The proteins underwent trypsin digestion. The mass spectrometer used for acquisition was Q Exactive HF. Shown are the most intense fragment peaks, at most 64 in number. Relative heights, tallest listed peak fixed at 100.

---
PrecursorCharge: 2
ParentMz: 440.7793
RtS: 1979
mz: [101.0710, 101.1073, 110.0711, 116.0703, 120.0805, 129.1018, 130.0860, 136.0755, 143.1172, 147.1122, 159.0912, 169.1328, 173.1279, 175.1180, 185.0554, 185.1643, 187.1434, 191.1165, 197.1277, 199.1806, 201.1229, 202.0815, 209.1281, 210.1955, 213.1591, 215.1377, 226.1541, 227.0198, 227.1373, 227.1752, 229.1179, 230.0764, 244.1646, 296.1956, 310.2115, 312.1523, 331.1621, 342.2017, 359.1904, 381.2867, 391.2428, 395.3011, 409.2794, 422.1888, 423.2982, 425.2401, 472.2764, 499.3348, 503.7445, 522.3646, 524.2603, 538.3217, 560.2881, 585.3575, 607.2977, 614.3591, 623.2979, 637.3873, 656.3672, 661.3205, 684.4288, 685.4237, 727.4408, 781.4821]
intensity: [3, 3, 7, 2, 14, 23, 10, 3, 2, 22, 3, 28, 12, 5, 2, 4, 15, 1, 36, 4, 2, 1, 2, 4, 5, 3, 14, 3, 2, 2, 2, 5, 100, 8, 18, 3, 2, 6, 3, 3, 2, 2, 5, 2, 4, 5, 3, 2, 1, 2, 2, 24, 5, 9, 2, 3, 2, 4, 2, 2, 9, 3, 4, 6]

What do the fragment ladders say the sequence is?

The neutral mass is 879.544 Da for the 2+ precursor at m/z 440.7793.

y series, read from the C-terminus, beginning at water plus a proton (19.018):
y1 147.1122: +128.0944 = K
y2 244.1646: +97.0524 = P
y3 359.1904: +115.0258 = D
y4 472.2764: +113.0860 = L/I
y5 585.3575: +113.0811 = L/I
y6 684.4288: +99.0713 = V
y7 781.4821: +97.0533 = P
Remaining mass between the last y ion and MH+: 99.07 = V

In the b series, reading runs from the N-terminus and begins at a proton (1.007):
b2 197.1277: +196.1204 = possibly P + V (order not shown)
b3 296.1956: +99.0679 = V
b4 409.2794: +113.0838 = L/I
b5 522.3646: +113.0852 = L/I
b6 637.3873: +115.0227 = D
Step from the final b ion to the whole peptide (MH+ - H2O): 225.15 = possibly K + P (order not shown)

Sequence matched: VPVLIDPK (theoretical mass 879.543 Da). Telling L from I takes more than these masses.

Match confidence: 0.99
Fragment matches:
101.1073: imm. K
129.1018: y1-H2O
130.0860: y1-NH3
147.1122: y1
169.1328: a2
185.1643: internal VL-CO
197.1277: b2
199.1806: internal LI-CO
201.1229: internal ID-CO
213.1591: internal VL
226.1541: y2-H2O
227.1373: y2-NH3
227.1752: internal LI
229.1179: internal ID
244.1646: y2
296.1956: b3
310.2115: internal PVL
342.2017: internal LID
359.1904: y3
381.2867: a4
391.2428: y7++
409.2794: b4
423.2982: internal PVLI
472.2764: y4
522.3646: b5
538.3217: internal PVLID
585.3575: y5
637.3873: b6
684.4288: y6
781.4821: y7